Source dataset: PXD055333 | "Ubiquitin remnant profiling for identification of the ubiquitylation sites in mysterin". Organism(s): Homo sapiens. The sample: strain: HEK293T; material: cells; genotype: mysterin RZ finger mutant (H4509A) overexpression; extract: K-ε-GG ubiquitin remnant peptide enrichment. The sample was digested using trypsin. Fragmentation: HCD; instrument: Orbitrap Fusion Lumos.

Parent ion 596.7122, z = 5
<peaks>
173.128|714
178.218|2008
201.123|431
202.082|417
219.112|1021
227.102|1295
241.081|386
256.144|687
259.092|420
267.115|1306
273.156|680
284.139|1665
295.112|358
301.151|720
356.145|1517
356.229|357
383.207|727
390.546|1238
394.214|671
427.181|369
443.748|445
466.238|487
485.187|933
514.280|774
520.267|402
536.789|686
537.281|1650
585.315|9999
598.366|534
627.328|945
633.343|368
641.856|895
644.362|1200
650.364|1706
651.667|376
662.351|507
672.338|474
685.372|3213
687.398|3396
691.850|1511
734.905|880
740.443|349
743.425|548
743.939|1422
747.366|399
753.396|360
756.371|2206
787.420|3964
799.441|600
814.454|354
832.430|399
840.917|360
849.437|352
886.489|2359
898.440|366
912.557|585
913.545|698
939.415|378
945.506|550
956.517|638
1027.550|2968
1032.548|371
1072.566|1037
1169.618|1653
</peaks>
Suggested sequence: K[+114.0429]LK[+114.0429]AASEAPEEEVSLPWVHLAYQR
Confidence in the match: likely, 65%
Ions assigned:
<peaks>
173.128|714 = int. SL-CO
178.218|2008 = ?
201.123|431 = int. SL
202.082|417 = ?
219.112|1021 = ?
227.102|1295 = int. PE
241.081|386 = int. EE-H2O
256.144|687 = int. PW-CO
259.092|420 = int. EE
267.115|1306 = ?
273.156|680 = ?
284.139|1665 = int. PW
295.112|358 = ?
301.151|720 = ?
356.145|1517 = int. PEE
356.229|357 = b2
383.207|727 = int. PWV
390.546|1238 = y9^3
394.214|671 = y6^2
427.181|369 = int. EAPE
443.748|445 = y7^2
466.238|487 = y3
485.187|933 = int. PEEE
514.280|774 = b8^2
520.267|402 = int. PWVH
536.789|686 = y8^2
537.281|1650 = y4
585.315|9999 = y9^2
598.366|534 = b3
627.328|945 = b10^2
633.343|368 = ?
641.856|895 = y10^2
644.362|1200 = ?
650.364|1706 = y5
651.667|376 = y16^3
662.351|507 = ?
672.338|474 = ?
685.372|3213 = y11^2
687.398|3396 = ?
691.850|1511 = b11^2
734.905|880 = y12^2
740.443|349 = b5
743.425|548 = ?
743.939|1422 = ?
747.366|399 = y19^3
753.396|360 = ?
756.371|2206 = b12^2
787.420|3964 = y6
799.441|600 = ?
814.454|354 = ?
832.430|399 = ?
840.917|360 = ?
849.437|352 = ?
886.489|2359 = y7
898.440|366 = ?
912.557|585 = ?
913.545|698 = ?
939.415|378 = ?
945.506|550 = ?
956.517|638 = b7
1027.550|2968 = b8
1032.548|371 = ?
1072.566|1037 = y8
1169.618|1653 = y9
</peaks>